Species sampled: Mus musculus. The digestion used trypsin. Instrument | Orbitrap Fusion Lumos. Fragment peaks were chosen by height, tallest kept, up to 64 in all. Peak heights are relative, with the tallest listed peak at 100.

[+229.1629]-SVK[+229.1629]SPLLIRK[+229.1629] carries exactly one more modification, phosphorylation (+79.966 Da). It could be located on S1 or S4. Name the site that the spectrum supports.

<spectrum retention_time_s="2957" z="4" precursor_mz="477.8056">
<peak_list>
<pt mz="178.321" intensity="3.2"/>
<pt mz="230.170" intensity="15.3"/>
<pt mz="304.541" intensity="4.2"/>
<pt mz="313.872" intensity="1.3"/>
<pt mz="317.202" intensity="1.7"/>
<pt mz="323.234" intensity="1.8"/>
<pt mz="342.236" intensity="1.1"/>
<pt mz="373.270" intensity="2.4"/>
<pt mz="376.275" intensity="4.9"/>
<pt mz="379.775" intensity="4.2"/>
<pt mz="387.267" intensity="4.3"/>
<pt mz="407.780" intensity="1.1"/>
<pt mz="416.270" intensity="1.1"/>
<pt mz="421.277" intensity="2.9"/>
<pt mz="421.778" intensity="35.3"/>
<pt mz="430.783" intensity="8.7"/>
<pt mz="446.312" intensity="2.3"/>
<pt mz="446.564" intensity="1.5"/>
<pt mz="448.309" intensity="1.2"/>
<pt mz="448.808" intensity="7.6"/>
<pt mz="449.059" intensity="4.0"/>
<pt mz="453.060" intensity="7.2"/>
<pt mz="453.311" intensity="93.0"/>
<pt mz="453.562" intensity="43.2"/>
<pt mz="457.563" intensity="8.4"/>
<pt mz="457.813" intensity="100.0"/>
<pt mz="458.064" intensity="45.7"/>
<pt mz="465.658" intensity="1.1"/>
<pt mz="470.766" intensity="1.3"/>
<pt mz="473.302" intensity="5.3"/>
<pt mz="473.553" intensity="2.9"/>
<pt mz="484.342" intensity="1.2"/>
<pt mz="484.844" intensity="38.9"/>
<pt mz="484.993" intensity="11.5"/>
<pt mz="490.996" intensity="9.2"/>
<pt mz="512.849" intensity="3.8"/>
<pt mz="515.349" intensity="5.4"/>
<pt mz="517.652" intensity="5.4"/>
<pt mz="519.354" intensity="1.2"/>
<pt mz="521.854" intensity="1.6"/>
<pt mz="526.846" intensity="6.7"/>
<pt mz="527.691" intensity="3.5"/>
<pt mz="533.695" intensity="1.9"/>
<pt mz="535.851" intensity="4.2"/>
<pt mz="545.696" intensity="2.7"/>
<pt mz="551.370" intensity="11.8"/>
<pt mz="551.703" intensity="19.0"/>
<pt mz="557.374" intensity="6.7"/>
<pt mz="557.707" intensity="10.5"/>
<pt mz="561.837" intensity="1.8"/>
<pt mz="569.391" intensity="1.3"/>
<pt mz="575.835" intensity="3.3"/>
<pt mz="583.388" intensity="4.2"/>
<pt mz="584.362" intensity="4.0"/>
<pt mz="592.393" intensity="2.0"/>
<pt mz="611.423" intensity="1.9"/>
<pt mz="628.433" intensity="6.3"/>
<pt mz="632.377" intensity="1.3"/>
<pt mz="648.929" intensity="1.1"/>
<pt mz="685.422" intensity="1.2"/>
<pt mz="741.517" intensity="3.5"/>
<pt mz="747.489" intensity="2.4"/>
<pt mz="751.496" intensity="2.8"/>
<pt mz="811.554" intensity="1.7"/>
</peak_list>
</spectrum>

Take b(1) at 317.202, b(3)^2+ at 387.267 and b(2) at 416.270: this evidence fits S4 and not S1. The modification sits at S4, so the peptide is [+229.1629]-SVK[+229.1629]S[+79.9663]PLLIRK[+229.1629].

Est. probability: 0.99
Peak annotations:
| m/z | ion |
|---|---|
| 230.17 | intact tag |
| 317.20 | b(1) |
| 323.23 | y(3)^2+ |
| 376.28 | y(1) |
| 379.78 | y(4)^2+ |
| 387.27 | b(3)^2+ |
| 416.27 | b(2) |
| 421.78 | b(4)-H3PO4^2+ |
| 453.31 | precursor-H3PO4^4+ |
| 453.56 | precursor-H3PO4^4+ isotope |
| 470.77 | b(4)^2+ |
| 473.30 | precursor-H2O^4+ |
| 473.55 | precursor-NH3^4+ |
| 484.84 | y(6)^2+ |
| 515.35 | y(2)-NH3 |
| 519.35 | y(7)-H3PO4^2+ |
| 526.85 | b(6)-H3PO4^2+ |
| 575.84 | b(6)^2+ |
| 583.39 | b(7)-H3PO4^2+ |
| 628.43 | y(3)-NH3 |
| 632.38 | b(7)^2+ |
| 741.52 | y(4)-NH3 |